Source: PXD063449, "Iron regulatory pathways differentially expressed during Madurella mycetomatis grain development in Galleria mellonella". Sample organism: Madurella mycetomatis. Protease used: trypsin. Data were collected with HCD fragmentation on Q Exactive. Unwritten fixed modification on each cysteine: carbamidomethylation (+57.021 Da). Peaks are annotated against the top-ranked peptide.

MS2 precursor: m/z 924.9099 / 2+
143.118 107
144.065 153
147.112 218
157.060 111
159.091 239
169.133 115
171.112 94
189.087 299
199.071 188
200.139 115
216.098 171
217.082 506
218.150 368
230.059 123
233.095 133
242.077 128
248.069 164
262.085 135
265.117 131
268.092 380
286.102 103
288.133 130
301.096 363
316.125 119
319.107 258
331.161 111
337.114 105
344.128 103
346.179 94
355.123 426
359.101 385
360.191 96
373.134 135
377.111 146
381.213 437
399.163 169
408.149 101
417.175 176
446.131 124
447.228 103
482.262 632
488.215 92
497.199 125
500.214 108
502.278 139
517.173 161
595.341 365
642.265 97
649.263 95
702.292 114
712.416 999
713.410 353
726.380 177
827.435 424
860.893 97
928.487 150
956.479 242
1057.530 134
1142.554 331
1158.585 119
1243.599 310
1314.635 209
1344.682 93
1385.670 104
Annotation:
  147.112 y1
  218.150 y2
  381.213 y3
  482.262 y4
  595.341 y5
  726.380 y6
  827.435 y7
  956.479 y8
  1142.554 y9
  1243.599 y10
  1314.635 y11
  1385.670 y12
  217.082 b2
  377.111 b3
  200.139 y2-H2O
  199.071 b2-H2O
  359.101 b3-H2O
  446.131 b4-H2O
  517.173 b5-H2O
  189.087 a2
  230.059 internal CS-H2O
  233.095 internal TM
  248.069 internal CS
  262.085 internal TC
  265.117 internal TY
  288.133 internal TW
  301.096 internal CSA-H2O
  319.107 internal CSA
  331.161 internal SAAT
  346.179 internal TML
  399.163 internal TWE-H2O
  417.175 internal TWE
  447.228 internal TMLT
  488.215 internal ATWE
  159.091 imm. W
Top candidate: DTCSAATWETMLTYAK (confident)
Modifications: only the fixed ones
Chemical formula: C79H121N19O28S2
Monoisotopic mass: 1847.8070 Da
Precursor mass error: -0.9 ppm
Intensity explained: 62%
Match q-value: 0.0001
Source protein: Trehalose phosphorylase (MMYC01_207158, A0A175W0C2)
Taxon: Madurella mycetomatis
Measured neutral mass: 1847.805 Da